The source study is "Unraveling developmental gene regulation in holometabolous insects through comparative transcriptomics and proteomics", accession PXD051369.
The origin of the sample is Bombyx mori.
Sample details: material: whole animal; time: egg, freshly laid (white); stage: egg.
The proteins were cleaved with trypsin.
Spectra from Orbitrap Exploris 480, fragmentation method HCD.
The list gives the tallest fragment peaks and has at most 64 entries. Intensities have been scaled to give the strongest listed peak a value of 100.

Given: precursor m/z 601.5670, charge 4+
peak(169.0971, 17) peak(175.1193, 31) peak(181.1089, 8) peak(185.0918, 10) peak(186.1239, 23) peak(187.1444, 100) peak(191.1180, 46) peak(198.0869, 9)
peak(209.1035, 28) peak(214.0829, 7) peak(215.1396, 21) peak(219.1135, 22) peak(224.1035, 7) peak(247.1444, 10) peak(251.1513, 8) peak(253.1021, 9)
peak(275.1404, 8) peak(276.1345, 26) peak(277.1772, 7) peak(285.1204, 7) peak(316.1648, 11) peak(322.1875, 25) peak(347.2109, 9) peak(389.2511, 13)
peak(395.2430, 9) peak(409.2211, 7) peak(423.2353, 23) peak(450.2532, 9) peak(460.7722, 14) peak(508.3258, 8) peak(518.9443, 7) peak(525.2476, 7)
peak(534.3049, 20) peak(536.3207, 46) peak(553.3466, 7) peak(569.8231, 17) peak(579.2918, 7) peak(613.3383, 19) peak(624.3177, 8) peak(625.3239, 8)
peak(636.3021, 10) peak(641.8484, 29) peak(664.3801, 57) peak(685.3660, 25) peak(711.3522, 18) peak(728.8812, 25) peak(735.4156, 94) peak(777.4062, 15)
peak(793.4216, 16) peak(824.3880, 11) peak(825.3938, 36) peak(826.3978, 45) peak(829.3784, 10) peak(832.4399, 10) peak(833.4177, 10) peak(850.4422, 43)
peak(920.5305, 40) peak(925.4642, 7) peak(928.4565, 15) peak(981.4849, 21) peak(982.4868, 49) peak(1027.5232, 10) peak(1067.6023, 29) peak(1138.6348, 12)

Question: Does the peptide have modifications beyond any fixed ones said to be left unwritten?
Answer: Yes - carbamidomethylation on K16.

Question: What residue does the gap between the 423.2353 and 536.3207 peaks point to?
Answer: The two peaks differ by 113.0854; this matches leucine or isoleucine (L/I), residue mass 113.0841.

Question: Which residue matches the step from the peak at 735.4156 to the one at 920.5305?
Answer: Gap of 185.1149 observed, consistent with residue mass 185.1164 for lysine (K) with carbamidomethylation.

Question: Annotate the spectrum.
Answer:
y1: 175.1193
y3: 389.2511
y6: 735.4156
y7: 920.5305
y7 2+: 460.7722
y8: 1067.6023
y8 2+: 534.3049
y9: 1138.6348
y9 2+: 569.8231
y10 2+: 613.3383
y11 2+: 641.8484
y12 2+: 685.3660
y13 2+: 728.8812
y14 2+: 777.4062
b2: 215.1396
b4: 423.2353
b5: 536.3207
b6: 664.3801
b7: 793.4216
b8: 850.4422
y3-H2O 2+: 186.1239
b8-H2O: 832.4399
b8-NH3: 833.4177
b18-H2O 2+: 925.4642
a2: 187.1444
a4: 395.2430
a5: 508.3258
int AH-CO: 181.1089
int PS: 185.0918
int AF-CO: 191.1180
int AH: 209.1035
int AF: 219.1135
int HL: 251.1513
int QF: 276.1345
int LAH: 322.1875

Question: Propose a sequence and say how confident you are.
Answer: TLAHLQEGPSSGSAFK(+57.02)AQFTIR
Confidence: high, 90%
Alternatives: none in contention

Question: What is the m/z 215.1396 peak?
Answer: m/z 215.1396 is assigned as b2, that is, the first 2 residues (TL), charge 1+.